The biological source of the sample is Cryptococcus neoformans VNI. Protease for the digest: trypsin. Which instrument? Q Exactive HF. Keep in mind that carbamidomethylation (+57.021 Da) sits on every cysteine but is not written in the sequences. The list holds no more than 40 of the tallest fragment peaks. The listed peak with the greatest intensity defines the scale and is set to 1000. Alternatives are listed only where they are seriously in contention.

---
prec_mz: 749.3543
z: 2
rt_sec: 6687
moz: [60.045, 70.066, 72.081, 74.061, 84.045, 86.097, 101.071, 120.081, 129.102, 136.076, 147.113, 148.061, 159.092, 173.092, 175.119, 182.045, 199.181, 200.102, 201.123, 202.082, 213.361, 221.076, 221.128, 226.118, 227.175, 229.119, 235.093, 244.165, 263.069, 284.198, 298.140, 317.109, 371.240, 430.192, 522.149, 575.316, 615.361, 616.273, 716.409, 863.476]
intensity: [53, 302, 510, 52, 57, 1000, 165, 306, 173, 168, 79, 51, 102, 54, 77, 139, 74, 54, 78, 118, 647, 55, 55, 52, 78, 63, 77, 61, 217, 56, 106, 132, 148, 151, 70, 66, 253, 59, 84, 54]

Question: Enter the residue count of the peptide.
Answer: Residue count: 13.

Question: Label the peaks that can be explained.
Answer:
ion	m/z
S immonium	60.045
P immonium	70.066
V immonium	72.081
T immonium	74.061
L/I immonium	86.097
F immonium	120.081
y_1	175.119
internal-DL-CO	201.123
internal-DL	229.119
b_2	263.069
y_3	371.240
b_5	522.149
y_5	615.361
y_6	716.409
y_7	863.476

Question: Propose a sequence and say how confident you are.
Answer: DM(+15.99)SGDLFTPFPVR - confident

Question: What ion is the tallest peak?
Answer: mz=86.097; ion=L/I immonium; description=the immonium ion of leucine or isoleucine

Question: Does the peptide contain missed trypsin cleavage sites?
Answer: None.

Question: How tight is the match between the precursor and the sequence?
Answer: The calculated m/z comes out at 749.3558, for an error of -1.9 ppm.